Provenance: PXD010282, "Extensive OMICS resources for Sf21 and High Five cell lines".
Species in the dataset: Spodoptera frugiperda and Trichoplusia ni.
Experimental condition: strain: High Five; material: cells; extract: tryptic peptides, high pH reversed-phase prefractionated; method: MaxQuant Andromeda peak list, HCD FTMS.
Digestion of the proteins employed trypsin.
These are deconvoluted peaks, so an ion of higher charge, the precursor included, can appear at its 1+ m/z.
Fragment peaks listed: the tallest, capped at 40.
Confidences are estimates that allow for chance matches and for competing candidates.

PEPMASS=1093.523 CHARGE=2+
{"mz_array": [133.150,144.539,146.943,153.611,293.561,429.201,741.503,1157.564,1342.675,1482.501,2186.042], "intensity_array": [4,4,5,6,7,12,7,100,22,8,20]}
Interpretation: ELDAVNSDGKPTEAENPMLR (60%); else anything else (40%)
Fragment assignments: 1157.564 = y10, 1342.675 = y12, 2186.042 = precursor, 429.201 = b4